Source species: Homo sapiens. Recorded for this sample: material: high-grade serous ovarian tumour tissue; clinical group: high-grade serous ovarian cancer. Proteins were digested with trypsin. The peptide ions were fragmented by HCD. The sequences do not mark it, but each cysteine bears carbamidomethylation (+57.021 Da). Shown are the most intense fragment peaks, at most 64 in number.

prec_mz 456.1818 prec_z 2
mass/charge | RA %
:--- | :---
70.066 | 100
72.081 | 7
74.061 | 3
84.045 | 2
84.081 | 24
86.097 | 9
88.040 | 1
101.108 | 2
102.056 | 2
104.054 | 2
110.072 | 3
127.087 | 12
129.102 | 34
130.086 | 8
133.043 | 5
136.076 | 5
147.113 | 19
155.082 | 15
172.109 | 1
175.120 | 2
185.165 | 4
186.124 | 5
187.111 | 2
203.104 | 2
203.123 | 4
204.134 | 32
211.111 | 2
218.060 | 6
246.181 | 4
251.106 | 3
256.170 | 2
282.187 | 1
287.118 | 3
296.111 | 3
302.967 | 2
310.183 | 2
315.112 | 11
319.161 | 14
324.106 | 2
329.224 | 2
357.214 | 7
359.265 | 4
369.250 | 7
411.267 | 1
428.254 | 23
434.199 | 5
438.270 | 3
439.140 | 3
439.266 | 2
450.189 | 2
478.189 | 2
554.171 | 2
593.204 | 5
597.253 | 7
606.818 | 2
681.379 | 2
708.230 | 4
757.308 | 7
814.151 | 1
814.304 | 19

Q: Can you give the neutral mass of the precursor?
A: Computed: 910.349 Da. Method: (m/z − 1.00728) × 2.

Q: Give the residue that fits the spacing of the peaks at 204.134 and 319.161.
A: The observed gap, 115.027, agrees with the residue mass of asparagine (N) with deamidation, 115.027.

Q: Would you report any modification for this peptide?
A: Yes, the peptide bears deamidation on N6.

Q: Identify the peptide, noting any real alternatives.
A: PGCYDN(deam)GK
Probability correct: 0.99

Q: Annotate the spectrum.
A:
- 70.066: P immonium
- 84.081: K-NH3 immonium
- 88.040: D immonium
- 101.108: K immonium
- 127.087: a2+
- 129.102: y1-H2O+
- 130.086: y1-NH3+
- 133.043: C(cam) immonium
- 136.076: Y immonium
- 147.113: y1+
- 155.082: b2+
- 186.124: y2-H2O+
- 187.111: y2-NH3+
- 204.134: y2+
- 218.060: int. GC
- 287.118: a3+
- 315.112: b3+
- 319.161: y3+
- 593.204: b5+
- 597.253: y5+
- 708.230: b6+
- 814.304: y7+

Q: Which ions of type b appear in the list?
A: b2, b3, b5 and b6.